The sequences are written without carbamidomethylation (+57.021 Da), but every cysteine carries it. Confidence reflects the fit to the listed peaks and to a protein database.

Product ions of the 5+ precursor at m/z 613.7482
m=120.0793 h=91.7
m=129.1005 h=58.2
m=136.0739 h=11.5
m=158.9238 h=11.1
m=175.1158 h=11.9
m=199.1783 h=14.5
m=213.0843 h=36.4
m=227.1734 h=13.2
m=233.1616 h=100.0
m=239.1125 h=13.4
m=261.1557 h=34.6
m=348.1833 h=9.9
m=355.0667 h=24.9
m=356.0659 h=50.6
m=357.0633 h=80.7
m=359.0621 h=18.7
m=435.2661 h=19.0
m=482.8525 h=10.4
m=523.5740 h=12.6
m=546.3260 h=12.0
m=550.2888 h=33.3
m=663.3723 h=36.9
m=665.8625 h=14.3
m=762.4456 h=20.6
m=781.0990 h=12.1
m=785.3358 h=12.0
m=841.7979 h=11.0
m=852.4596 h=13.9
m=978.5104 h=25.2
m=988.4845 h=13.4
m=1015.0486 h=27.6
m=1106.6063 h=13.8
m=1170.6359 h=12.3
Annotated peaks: y1 +R (175.1158) | y3 +FI (435.2661) | y4 +D (550.2888) | y5 +L (663.3723) | y6 +V (762.4456) | y8 +SE (978.5104) | y9 +K (1106.6063) | y17 2+ (1015.0486) | y20 2+ +PDV (1170.6359) | b2 +LF (261.1557) | y11-NH3 2+ (665.8625) | a2 (233.1616) | internal-LL-CO (199.1783) | internal-PD (213.0843) | internal-LL (227.1734) | internal-TH (239.1125) | imm F (120.0793)
Best candidate: LFLLTHPDVPDIEKVQLKSEVLDFIR
Reliability: 90%
Calculated monoisotopic mass: 3063.7009 Da | Precursor error: +1.2 ppm | Intensity explained: 59% | Backbone bonds with an ion: 10 of 25 | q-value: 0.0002 | Protein: 26S proteasome non-ATPase regulatory subunit 6 homolog (RPN7, Q93Y35) | Organism: Arabidopsis thaliana

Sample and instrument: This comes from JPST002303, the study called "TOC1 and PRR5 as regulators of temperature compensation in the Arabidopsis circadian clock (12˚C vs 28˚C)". In terms of species, the sample is from Arabidopsis thaliana. The peptides result from digestion with trypsin. The measurements used Orbitrap Exploris 480 as the mass spectrometer and HCD for fragmentation.